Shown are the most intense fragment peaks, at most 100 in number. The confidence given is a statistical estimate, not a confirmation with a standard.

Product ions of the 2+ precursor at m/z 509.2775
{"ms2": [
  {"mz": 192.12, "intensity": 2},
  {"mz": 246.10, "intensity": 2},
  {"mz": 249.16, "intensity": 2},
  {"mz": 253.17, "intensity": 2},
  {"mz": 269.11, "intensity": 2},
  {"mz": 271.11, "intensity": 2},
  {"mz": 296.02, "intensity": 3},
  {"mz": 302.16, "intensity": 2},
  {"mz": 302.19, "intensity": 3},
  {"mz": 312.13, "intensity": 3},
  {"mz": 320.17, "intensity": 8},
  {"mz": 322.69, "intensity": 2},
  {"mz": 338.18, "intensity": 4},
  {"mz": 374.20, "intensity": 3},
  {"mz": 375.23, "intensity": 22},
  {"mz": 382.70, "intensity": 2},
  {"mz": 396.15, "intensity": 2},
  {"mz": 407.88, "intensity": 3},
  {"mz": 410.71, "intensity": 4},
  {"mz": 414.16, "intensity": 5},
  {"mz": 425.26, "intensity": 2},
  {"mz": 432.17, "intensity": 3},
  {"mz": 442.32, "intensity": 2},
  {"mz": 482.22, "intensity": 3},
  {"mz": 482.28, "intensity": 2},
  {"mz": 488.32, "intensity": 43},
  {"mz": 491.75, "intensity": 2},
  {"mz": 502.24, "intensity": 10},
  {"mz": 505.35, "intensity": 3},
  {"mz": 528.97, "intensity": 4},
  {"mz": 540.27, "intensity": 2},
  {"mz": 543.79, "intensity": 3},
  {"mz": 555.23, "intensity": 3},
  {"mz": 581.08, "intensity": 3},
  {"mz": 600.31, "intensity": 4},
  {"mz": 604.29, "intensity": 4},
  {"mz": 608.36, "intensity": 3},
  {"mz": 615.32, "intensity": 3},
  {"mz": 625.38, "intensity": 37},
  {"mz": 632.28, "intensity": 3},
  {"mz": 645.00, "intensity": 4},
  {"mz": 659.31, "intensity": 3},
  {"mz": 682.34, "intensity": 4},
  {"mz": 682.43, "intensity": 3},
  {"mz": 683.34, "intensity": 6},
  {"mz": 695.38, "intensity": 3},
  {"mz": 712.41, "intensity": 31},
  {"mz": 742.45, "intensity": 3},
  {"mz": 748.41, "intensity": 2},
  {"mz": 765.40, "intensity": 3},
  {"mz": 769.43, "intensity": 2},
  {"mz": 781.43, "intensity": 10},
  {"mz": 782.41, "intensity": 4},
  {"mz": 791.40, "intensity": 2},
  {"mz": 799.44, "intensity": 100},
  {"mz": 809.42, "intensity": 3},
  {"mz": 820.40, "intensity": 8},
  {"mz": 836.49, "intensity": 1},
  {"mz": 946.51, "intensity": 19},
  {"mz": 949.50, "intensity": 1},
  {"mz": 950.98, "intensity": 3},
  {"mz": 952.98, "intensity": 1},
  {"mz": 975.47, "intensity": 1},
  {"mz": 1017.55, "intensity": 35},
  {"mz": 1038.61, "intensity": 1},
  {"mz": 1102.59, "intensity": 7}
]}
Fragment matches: y3 375.23, y4 488.32, y5 625.38, y6 712.41, y7 799.44, y8 946.51, y6-NH3 695.38, y7-H2O 781.43, y7-NH3 782.41, precursor 1017.55, internal SSH 312.13, internal SHI-H2O 320.17, internal SHI 338.18
Peptide call: AFSSHISLR
Assignment confidence: firm
Mods: none; Error: +0.1 ppm; Matched intensity: 67%; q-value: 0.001; Protein match: Zinc finger protein 998 (Zfp998, K7N769); Position in protein: 279-287

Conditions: Species: Mus musculus. Experimental condition: treatment: proximity-dependent biotinylation of Lima1 interactors; extract: anti-biotin antibody enrichment of biotinylated peptides. Protease: trypsin. Spectra from timsTOF Pro. The peak lists were processed by MaxQuant, which moves fragments of known charge to their 1+ m/z.